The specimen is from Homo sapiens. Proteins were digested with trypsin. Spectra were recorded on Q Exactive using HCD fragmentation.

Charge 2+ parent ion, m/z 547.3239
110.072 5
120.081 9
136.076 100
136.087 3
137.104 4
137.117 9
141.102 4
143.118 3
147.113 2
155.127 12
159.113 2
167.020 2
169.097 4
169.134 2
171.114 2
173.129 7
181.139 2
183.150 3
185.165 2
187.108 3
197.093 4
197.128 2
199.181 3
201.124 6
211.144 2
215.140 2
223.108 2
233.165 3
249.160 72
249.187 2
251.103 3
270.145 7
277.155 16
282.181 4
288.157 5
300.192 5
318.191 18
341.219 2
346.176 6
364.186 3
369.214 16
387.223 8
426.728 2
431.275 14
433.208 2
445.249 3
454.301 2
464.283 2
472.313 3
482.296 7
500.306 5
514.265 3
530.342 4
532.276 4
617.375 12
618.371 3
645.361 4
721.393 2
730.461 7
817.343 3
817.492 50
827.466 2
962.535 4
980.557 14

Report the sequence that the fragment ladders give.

The precursor m/z of 547.3239 at charge 2+ translates to a neutral mass of 1092.633 Da.

With water plus a proton (19.018) as the starting point, the y ladder from the C-terminus reads:
y1 155.127: +136.109 = K(+8.01)
y2 318.191: +163.064 = Y
y3 431.275: +113.084 = L/I
y4 530.342: +99.067 = V
y5 617.375: +87.033 = S
y6 730.461: +113.086 = L/I
y7 817.492: +87.031 = S
y8 980.557: +163.065 = Y
Subtract the last y ion from the whole peptide (MH+): 113.08 = L/I

b series (read from the N-terminus; start 1.007, a proton):
b2 277.155: +276.148 = perhaps L/I + Y (order unknown)
b3 364.186: +87.031 = S

The matched peptide is LYSLSVLYK[Label:13C(6)15N(2)], calculated mass 1092.631 Da. Telling L from I takes more than these masses.

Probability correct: 0.99
Peak assignments: 136.076 -> imm(Y), 137.117 -> y1-H2O, 155.127 -> y1, 159.113 -> internal SV-CO, 169.097 -> internal SV-H2O, 173.129 -> internal SL-CO, 187.108 -> internal SV, 201.124 -> internal SL, 223.108 -> internal YS-CO, 249.160 -> a2, 251.103 -> internal YS, 270.145 -> internal SLS-H2O, 277.155 -> b2, 282.181 -> internal LSV-H2O, 288.157 -> internal SLS, 300.192 -> internal LSV, 318.191 -> y2, 346.176 -> b3-H2O, 364.186 -> b3, 387.223 -> internal SLSV, 431.275 -> y3, 530.342 -> y4, 617.375 -> y5, 645.361 -> b6-H2O, 730.461 -> y6, 817.492 -> y7, 980.557 -> y8